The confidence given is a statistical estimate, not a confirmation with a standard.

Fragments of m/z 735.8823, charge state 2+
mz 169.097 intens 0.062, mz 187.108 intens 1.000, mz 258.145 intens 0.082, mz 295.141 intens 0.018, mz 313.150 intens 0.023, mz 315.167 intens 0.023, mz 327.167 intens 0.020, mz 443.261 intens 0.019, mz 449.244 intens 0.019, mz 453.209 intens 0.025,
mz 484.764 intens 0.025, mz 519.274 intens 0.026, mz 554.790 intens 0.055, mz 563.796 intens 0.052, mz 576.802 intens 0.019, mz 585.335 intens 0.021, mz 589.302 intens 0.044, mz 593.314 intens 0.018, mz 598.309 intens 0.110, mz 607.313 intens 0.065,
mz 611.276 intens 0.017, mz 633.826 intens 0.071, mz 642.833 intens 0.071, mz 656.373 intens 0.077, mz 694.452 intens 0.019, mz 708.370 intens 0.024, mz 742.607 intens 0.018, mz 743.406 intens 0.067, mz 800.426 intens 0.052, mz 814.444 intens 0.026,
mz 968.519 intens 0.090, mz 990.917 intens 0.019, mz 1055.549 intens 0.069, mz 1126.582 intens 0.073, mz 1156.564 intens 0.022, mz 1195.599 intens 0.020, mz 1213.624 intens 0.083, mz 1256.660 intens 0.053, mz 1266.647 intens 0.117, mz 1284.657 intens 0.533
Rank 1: KADKAAASGPASASAPA (99%)
Modifications: none
Molecular formula: C61H103N19O23
Bonds covered: 12 of 16
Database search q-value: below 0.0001
Protein: Integral membrane protein 2C (Itm2c, Q91VK4)
Taxon: Mus musculus
Residues the ladder does not order: K1-D3, P16-A17
Peak labels: 187.108 y(2); 258.145 y(3); 315.167 b(3); 443.261 b(4); 585.335 b(6); 656.373 b(7); 743.406 b(8); 800.426 b(9); 449.244 b(10)²⁺; 968.519 b(11); 484.764 b(11)²⁺; 1055.549 b(12); 1126.582 b(13); 563.796 b(13)²⁺; 1213.624 b(14); 607.313 b(14)²⁺; 1284.657 b(15); 642.833 b(15)²⁺; 169.097 y(2)-H2O; 327.167 y(4)-H2O; 519.274 b(12)-H2O²⁺; 554.790 b(13)-H2O²⁺; 1195.599 b(14)-H2O; 598.309 b(14)-H2O²⁺; 1266.647 b(15)-H2O; 633.826 b(15)-H2O²⁺; 1256.660 a(15); 313.150 internal-ASGP

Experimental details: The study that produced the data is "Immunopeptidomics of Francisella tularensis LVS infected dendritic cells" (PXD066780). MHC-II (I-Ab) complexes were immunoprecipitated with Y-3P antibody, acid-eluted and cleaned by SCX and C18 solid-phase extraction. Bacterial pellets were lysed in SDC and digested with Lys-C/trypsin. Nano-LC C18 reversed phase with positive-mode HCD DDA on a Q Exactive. Proteolytic digestion was not part of the sample preparation. Data were collected on Q Exactive.